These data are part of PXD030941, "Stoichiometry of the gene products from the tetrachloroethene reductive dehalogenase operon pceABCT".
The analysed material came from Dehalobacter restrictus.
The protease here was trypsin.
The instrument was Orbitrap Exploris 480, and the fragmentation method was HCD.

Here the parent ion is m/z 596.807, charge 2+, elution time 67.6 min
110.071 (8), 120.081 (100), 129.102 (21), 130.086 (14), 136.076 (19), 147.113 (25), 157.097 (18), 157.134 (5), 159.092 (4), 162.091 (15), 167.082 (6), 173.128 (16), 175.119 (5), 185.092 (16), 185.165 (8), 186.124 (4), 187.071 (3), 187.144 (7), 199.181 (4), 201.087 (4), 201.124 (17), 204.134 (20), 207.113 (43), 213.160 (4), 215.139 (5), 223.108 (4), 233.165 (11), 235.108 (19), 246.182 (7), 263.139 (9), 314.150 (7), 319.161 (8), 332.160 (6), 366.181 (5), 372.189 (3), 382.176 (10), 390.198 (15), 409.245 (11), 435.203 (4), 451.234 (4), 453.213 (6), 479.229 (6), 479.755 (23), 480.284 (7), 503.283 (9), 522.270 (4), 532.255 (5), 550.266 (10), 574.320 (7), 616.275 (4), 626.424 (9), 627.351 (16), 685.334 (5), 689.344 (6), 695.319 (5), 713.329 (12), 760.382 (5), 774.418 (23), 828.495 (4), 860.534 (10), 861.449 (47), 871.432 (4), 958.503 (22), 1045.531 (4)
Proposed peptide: FSPSFFAYVK
Probability: 0.99
Formula: C61H81N11O14
Monoisotopic mass: 1191.5964 Da
Matched intensity: 68%
Backbone bonds with an ion: 9 of 9
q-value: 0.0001
Protein match: Ribosomal protein uS12 methylthiotransferase RimO (rimO, A0A857DI22)
Species: Dehalobacter restrictus
Assigned peaks: {"immonium F": 120.081, "y1-H2O": 129.102, "y1-NH3": 130.086, "immonium Y": 136.076, "y1": 147.113, "internal SP-CO": 157.097, "internal SP-H2O": 167.082, "internal SP": 185.092, "a2": 207.113, "b2": 235.108, "y2": 246.182, "internal YV": 263.139, "b3-H2O": 314.150, "b3": 332.160, "internal FFA": 366.181, "internal SFF": 382.176, "y3": 409.245, "internal SFFA": 453.213, "internal PSFF": 479.229, "y8(2+)": 479.755, "y4": 480.284, "internal PSFFA": 550.266, "y5": 627.351, "a6": 685.334, "b6-H2O": 695.319, "b6": 713.329, "y6": 774.418, "y7": 861.449, "y8": 958.503, "y9": 1045.531}